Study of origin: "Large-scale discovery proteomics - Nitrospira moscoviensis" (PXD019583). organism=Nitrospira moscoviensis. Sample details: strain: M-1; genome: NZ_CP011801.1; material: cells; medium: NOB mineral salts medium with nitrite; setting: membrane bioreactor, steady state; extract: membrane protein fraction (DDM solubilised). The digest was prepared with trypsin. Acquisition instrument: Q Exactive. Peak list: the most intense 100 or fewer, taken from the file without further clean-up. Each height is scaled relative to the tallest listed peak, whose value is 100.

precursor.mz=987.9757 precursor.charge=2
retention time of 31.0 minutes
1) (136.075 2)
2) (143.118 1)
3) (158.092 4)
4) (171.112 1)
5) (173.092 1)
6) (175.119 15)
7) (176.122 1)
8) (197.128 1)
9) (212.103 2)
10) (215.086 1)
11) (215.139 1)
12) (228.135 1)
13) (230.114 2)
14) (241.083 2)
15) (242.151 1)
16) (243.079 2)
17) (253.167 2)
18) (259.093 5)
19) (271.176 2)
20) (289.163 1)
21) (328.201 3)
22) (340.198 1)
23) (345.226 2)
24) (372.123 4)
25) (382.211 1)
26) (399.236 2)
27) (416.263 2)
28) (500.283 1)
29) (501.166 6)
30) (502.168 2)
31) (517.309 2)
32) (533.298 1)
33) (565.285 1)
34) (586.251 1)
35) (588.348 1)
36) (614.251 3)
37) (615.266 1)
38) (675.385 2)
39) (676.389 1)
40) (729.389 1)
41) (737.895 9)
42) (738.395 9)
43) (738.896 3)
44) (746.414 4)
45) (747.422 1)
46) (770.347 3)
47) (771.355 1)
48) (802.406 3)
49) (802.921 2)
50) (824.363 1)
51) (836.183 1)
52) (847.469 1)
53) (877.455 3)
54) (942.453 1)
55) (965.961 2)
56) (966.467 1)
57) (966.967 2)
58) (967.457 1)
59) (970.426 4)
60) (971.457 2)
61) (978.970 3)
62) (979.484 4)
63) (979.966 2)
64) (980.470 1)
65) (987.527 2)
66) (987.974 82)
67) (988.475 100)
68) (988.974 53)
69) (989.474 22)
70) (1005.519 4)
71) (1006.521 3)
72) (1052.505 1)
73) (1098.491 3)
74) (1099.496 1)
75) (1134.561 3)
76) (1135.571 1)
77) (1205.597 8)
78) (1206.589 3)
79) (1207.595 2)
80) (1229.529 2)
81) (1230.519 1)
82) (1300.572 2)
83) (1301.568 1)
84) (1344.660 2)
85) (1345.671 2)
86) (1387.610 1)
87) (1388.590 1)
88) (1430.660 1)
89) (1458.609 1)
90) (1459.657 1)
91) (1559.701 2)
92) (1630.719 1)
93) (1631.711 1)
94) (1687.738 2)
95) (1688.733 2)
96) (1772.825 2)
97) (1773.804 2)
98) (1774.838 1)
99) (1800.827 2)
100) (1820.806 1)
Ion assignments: y1 +R at 175.119; y3 +GL at 345.226; y4 +A at 416.263; y5 +T at 517.309; y6 +A at 588.348; y7 +S at 675.385; y8 +A at 746.414; y9 +M at 877.455; y10 +Q at 1005.519; y11 +E at 1134.561; y12 +A at 1205.597; y14²⁺ +IR at 737.895; y15²⁺ +E at 802.406; b2 +[-17.0265]-QM at 243.079; b3 +E at 372.123; b4 +E at 501.166; b5 +I at 614.251; b6 +R at 770.347; b8 +AE at 970.426; b9 +Q at 1098.491; b10 +M at 1229.529; b10²⁺ at 615.266; b11 +A at 1300.572; b12 +S at 1387.610; b14 +AT at 1559.701; b15 +A at 1630.719; b16 +G at 1687.738; b17 +L at 1800.827; y1-NH3 at 158.092; y2-NH3 at 271.176; y3-NH3 at 328.201; y4-NH3 at 399.236; y5-NH3 at 500.283; y8-NH3 at 729.389; y13-NH3 at 1344.660; b7-NH3 at 824.363; a2 at 215.086; a5 at 586.251; a17 at 1772.825; p-H2O²⁺ at 978.970; p²⁺ at 987.974; int. GL-CO at 143.118; int. GL at 171.112; int. AT at 173.092; int. ASA-H2O at 212.103; int. ASA at 230.114; int. EE-H2O at 241.083; int. AGL at 242.151; int. EE at 259.093; y1 isotope at 176.122; b4 isotope at 502.168; y7 isotope at 676.389; y14²⁺ isotope at 738.395; y14²⁺ 2nd isotope at 738.896; y8 isotope at 747.422; b6 isotope at 771.355; p²⁺ isotope at 988.475; p²⁺ 2nd isotope at 988.974; p²⁺ 3rd isotope at 989.474; y10 isotope at 1006.521; b9 isotope at 1099.496; y11 isotope at 1135.571; b11 isotope at 1301.568; y13-NH3 isotope at 1345.671; b15 isotope at 1631.711; b16 isotope at 1688.733
Putative peptide: [-17.0265]-QMEEIRAEQMASATAGLR
Conf.: 0.99
Modifications: cyclisation to pyroglutamate on the N-terminus
Monoisotopic mass: 1973.9299 Da
Precursor error: +3.5 ppm
Explained intensity: 89%
Protein's organism: Nitrospira moscoviensis
Precursor neutral mass: 1973.937 Da
Residues the ladder does not order: Q1-M2